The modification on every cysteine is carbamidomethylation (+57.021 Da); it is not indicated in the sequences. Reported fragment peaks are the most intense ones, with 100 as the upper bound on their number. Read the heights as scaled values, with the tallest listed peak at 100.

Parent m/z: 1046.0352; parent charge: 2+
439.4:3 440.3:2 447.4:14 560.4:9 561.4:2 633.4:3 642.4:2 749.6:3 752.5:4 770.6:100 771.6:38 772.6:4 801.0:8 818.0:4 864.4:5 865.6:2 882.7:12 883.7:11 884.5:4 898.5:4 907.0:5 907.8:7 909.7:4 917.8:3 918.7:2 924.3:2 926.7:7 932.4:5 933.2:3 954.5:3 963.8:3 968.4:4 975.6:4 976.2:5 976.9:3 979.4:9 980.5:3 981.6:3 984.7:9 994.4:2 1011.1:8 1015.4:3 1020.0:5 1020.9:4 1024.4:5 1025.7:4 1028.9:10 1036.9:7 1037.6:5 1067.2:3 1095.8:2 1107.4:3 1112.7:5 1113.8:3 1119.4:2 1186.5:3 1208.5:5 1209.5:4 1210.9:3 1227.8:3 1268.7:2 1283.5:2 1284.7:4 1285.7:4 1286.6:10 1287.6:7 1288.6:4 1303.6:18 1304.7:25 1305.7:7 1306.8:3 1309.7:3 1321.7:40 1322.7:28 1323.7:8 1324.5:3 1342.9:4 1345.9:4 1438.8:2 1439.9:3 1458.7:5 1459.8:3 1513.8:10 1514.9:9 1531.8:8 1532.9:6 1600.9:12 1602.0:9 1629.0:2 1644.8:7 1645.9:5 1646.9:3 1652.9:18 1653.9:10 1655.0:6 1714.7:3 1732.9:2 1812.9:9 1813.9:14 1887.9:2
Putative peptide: LDVYSGNDDQTLPILSVGGK, very high
Mods: none; Monoisotopic mass: 2090.0532 Da; Share of listed intensity explained: 64%; Neutral mass: 2090.056 Da; Order not shown by the fragments: L1-V3, G6-N7, P13-I14, S16-K20
Identified fragments: 447.4 (y5), 560.4 (y6), 561.4 (y6 isotope), 752.5 (y8-H2O), 770.6 (y8), 771.6 (y8 isotope), 801.0 (y16++), 864.4 (b8), 882.7 (y17++), 883.7 (y9), 884.5 (y9 isotope), 979.4 (b9), 980.5 (b9 isotope), 984.7 (y10), 1095.8 (y11-NH3), 1107.4 (b10), 1112.7 (y11), 1113.8 (y11 isotope), 1208.5 (b11), 1209.5 (b11 isotope), 1227.8 (y12), 1303.6 (b12-H2O), 1304.7 (b12-NH3), 1305.7 (b12-NH3 isotope), 1321.7 (b12), 1322.7 (b12 isotope), 1342.9 (y13), 1438.8 (y14-H2O), 1439.9 (y14-NH3), 1513.8 (y15), 1514.9 (y15 isotope), 1531.8 (b14), 1532.9 (b14 isotope), 1600.9 (y16), 1602.0 (y16 isotope), 1644.8 (b15), 1645.9 (b15 isotope), 1812.9 (b17-H2O), 1813.9 (b17-NH3)

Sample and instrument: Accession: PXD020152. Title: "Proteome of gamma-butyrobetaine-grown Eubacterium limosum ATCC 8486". Sample species: Eubacterium limosum. Protease for the digest: trypsin. For these measurements the instrument was Orbitrap Fusion. Expect fragment mass errors of up to 0.5 m/z.